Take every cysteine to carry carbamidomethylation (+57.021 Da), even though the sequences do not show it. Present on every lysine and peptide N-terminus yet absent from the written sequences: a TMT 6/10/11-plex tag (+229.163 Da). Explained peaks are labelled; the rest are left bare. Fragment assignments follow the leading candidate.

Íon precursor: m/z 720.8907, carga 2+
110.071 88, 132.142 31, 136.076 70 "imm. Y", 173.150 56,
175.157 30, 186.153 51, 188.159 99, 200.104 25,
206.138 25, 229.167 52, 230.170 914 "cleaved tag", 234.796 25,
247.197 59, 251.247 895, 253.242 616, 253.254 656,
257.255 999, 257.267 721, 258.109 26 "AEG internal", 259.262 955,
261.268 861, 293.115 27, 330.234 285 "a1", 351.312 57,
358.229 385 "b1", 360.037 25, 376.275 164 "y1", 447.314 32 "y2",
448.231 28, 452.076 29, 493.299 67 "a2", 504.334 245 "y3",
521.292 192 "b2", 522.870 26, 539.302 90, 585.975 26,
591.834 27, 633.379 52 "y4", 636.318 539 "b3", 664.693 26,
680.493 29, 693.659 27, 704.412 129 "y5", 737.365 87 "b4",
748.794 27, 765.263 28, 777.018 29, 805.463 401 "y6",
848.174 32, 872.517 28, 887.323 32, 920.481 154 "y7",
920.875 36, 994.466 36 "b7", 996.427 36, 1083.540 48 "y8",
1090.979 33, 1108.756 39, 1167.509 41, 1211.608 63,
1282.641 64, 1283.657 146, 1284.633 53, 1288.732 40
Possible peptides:
1) QYN(deam)TAEGAK, 99%
Modifications: deamidation on N3
Chemical formula: C57[13C]8H103N13[15N]2O21
Monoisotopic mass: 1439.7662 Da
Mass error: +0.4 ppm
Matched intensity: 34%
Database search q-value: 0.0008
Neutral mass: 1439.767 Da
Residues the ladder does not order: none

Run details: The sample originates from Mytilus galloprovincialis. Conditions of this sample: material: oocytes; multiplexed conditions: seawater control, DMSO 1.5 M, ethylene glycol 1.5 M, each cryoprotectant with flash freezing or monitored slow freezing; fraction: 2. enzyme=trypsin. Run on LTQ Orbitrap Elite.